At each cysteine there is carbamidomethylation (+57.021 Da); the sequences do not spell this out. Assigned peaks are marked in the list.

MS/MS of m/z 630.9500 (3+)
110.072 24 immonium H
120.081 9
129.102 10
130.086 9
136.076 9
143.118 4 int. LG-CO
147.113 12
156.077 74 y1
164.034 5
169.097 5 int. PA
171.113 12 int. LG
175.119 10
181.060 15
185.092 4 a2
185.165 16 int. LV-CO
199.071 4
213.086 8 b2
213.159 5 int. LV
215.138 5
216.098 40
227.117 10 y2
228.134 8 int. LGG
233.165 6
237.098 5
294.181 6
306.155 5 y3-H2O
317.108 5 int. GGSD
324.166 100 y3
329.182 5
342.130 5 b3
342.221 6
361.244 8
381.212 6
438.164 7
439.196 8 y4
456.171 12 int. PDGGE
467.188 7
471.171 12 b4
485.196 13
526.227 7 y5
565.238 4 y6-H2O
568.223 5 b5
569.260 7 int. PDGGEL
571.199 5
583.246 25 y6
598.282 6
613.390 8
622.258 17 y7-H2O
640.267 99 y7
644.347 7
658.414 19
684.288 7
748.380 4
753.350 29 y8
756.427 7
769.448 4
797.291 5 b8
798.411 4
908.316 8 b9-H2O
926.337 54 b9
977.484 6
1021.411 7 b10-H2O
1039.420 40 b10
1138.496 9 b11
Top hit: DPEEPDGGELVLGGSDPAH
Confidence: confident
Close rivals: none
Elemental formula: C79H119N21O33; Calculated monoisotopic mass: 1889.8279 Da; Taxon: Homo sapiens; Measured neutral mass: 1889.828 Da; Residues whose order the peaks leave open: D1-P2, D6-G8

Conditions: Sample species: Homo sapiens. The method of fragmentation was HCD.